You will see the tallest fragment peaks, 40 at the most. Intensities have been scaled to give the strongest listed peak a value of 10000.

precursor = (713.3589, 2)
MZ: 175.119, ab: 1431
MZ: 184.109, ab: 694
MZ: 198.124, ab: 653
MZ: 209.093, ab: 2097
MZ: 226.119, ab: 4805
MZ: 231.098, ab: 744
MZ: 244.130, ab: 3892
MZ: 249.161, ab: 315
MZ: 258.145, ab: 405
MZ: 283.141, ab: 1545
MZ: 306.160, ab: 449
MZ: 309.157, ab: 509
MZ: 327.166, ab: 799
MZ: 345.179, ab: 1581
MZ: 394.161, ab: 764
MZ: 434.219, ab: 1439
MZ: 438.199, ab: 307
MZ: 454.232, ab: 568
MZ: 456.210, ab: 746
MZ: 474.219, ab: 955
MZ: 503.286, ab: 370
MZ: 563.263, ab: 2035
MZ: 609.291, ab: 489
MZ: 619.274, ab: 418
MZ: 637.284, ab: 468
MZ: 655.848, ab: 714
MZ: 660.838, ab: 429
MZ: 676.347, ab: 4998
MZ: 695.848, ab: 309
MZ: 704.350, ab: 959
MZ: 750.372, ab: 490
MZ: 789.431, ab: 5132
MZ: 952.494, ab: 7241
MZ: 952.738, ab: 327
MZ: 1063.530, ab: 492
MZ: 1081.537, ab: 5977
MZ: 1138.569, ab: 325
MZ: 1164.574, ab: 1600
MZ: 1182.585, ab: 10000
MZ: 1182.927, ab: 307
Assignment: DKTEYILEQMR
Confidence in the match: confident
PTMs: none | Chemical formula: C61H100N16O21S | Mass error: +4.4 ppm | Share of listed intensity explained: 86% | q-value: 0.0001 | Neutral mass: 1424.703 Da
Interpreted peaks:
ion	m/z
y1	175.119
b2-H2O	226.119
internal TE	231.098
b2	244.130
y2	306.160
b3-H2O	327.166
b3	345.179
internal TEY	394.161
y3	434.219
b4-H2O	456.210
b4	474.219
y4	563.263
a5	609.291
b5-H2O	619.274
b5	637.284
y10^2	655.848
y5	676.347
precursor-H2O^2	704.350
b6	750.372
y6	789.431
y7	952.494
y8-H2O	1063.530
y8	1081.537
y9-H2O	1164.574
y9	1182.585

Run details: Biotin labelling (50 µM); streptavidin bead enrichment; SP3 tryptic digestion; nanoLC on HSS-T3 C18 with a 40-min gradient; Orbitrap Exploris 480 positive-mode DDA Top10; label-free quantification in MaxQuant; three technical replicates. Experimental condition: organism: Plasmodium falciparum; strain: NF54; extract: streptavidin pull-down of biotinylated proteins; method: nanoLC-MS/MS Orbitrap Exploris 480 DDA positive mode. Enzyme: trypsin. Fragment ions were generated by HCD.